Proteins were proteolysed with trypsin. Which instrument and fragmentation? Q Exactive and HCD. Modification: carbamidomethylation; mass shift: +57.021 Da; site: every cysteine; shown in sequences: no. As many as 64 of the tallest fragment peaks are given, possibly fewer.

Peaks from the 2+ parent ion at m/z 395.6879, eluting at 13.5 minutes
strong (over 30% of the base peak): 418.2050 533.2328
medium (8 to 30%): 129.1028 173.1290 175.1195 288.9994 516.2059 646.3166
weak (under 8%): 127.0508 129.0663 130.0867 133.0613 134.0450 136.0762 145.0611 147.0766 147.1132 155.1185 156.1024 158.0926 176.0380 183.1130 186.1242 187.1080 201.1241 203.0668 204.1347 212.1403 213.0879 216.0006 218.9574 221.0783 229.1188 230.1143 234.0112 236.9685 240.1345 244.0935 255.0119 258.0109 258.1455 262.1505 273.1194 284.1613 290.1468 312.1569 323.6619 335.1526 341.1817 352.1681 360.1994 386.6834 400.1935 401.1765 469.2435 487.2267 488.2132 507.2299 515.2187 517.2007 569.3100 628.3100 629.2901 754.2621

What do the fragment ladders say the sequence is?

The precursor is at m/z 395.6879, its charge is 2+, and its neutral mass is 789.361 Da.

y series, C-terminal end first, starting from the mass of water plus a proton (19.018):
y1 175.1195: +156.1017 = R
y2 290.1468: +115.0273 = D
y3 418.2050: +128.0582 = Q
y4 533.2328: +115.0278 = D
y5 646.3166: +113.0838 = L/I
From the last y ion to the whole peptide (MH+): 144.05 = a gap (could be G + S, in either order)

b ladder as read from the N-terminus, with a proton (1.007) as the base:
b2 145.0611: +144.0538 = a gap (could be G + S, in either order)
b3 258.1455: +113.0844 = L/I

Reading, N- to C-terminus: (144.0538 Da)LDQDR (unresolved stretches are given as masses). Mass does not tell L from I, so L stands for either.

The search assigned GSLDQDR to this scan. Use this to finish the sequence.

GS weighs 144.053, for the gap of 144.0538.
Total: 789.362 Da calculated, 789.361 Da from the precursor.

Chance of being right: 98%
Peaks accounted for:
mz,ion
127.0508,b2-H2O
145.0611,b2
158.0926,y1-NH3
173.1290,internal SL-CO
175.1195,y1
183.1130,internal SL-H2O
201.1241,internal SL
229.1188,internal LD
240.1345,b3-H2O
244.0935,internal DQ
258.1455,b3
273.1194,y2-NH3
290.1468,y2
323.6619,y5++
386.6834,parent-H2O++
400.1935,y3-H2O
401.1765,y3-NH3
418.2050,y3
515.2187,y4-H2O
516.2059,y4-NH3
533.2328,y4
628.3100,y5-H2O
629.2901,y5-NH3
646.3166,y5